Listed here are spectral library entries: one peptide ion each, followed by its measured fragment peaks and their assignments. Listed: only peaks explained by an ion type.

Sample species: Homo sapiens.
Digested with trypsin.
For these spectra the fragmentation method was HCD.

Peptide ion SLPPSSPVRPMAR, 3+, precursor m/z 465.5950
mz:173.130 ab:37 [a2], mz:175.120 ab:4 [y1], mz:185.093 ab:1 [int(PS)], mz:201.125 ab:9 [b2]
mz:366.537 ab:13 [y10+++], mz:398.888 ab:80 [y11+++], mz:405.228 ab:1 [y7-NH3++], mz:413.744 ab:2 [y7++]
mz:457.261 ab:4 [y8++], mz:474.251 ab:4 [y4], mz:500.775 ab:15 [y9++], mz:540.300 ab:2 [y10-H2O++]
mz:540.793 ab:4 [y10-NH3++], mz:549.302 ab:100 [y10++], mz:588.826 ab:3 [y11-H2O++], mz:589.318 ab:8 [y11-NH3++]
mz:597.829 ab:77 [y11++], mz:809.452 ab:2 [y7-NH3]
Match confidence: confident, 99%

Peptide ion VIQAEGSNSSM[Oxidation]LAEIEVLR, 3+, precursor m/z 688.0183
mz:101.072 ab:48 [imm. Q], mz:102.055 ab:25 [imm. E], mz:157.133 ab:22 [int(LA-CO)], mz:175.119 ab:85 [y1]
mz:185.128 ab:19 [int(LA)], mz:185.165 ab:99 [a2], mz:201.087 ab:23 [int(AE)], mz:201.123 ab:52 [int(EV-CO)]
mz:213.159 ab:34 [b2], mz:215.139 ab:16 [int(EI-CO)], mz:229.118 ab:16 [int(EV)], mz:242.150 ab:23 [int(IQ)]
mz:243.134 ab:19 [int(EI)], mz:271.176 ab:15 [y2-NH3], mz:288.202 ab:18 [y2], mz:341.218 ab:26 [b3]
mz:387.273 ab:34 [y3], mz:516.314 ab:46 [y4], mz:629.398 ab:61 [y5], mz:758.439 ab:91 [y6]
mz:829.476 ab:100 [y7], mz:942.562 ab:50 [y8], mz:1025.599 ab:19 [y9-CH4SO]
Match confidence: confident, 99%